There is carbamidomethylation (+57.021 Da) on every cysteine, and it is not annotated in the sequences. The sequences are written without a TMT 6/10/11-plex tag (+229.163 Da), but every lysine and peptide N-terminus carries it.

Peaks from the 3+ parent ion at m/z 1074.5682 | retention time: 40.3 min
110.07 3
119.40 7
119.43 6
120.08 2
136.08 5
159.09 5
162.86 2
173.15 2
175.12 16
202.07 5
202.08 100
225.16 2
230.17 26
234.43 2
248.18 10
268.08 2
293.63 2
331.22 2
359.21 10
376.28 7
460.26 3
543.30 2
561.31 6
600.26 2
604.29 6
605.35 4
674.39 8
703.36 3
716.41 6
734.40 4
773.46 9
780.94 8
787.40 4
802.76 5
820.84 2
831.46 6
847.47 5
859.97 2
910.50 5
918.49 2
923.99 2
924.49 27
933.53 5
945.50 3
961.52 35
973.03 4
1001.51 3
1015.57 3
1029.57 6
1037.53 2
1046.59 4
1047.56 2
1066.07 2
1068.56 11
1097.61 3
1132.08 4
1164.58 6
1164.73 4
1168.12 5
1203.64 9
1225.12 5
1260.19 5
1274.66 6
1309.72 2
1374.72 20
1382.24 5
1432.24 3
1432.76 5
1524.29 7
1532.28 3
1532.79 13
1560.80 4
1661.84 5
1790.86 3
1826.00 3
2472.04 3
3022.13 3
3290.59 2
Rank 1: ETTIVWDKETGEPIYNAIVWQDR, high, 99%
Calculated monoisotopic mass: 3220.6810 Da; Precursor error: +0.5 ppm; Intensity explained: 48%; Bonds covered: 19 of 22; Source protein: Glycerol kinase (glpK, A0A411DNH5); Residues the ladder does not order: D7-K8, W20-D22
Peak identities:
  924.49 b12 2+
  230.17 whole tag
  1374.72 y11
  175.12 y1
  1068.56 p-H2O 3+
  359.21 b1
  773.46 b5
  1203.64 b17 2+
  780.94 b9 2+
  674.39 b4
  1524.29 b22 2+
  1029.57 b14 2+
  831.46 b10 2+
  1274.66 y19 2+
  1164.58 y9
  604.29 y4
  561.31 b3
  716.41 b8 2+
  1168.12 b16 2+
  136.08 imm(Y)
  1661.84 y14
  159.09 imm(W)
  1225.12 y18 2+
  1260.19 b18 2+
  973.03 b13 2+
  1560.80 y13
  1132.08 y17 2+
  1432.24 y22 2+
  703.36 y5
  1001.51 y8
  1790.86 y15
  460.26 b2
  543.30 b3-H2O
  1309.72 b19 2+
  331.22 a1
  1066.07 y16-NH3 2+
  859.97 b11 2+

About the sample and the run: The sample was taken from Chryseobacterium sp. P567. Sample details: strain: WX1; material: cells; time: 24 h; medium: doxycycline degradation medium. Protein cleavage by trypsin. Measured on Orbitrap Exploris 480 (HCD).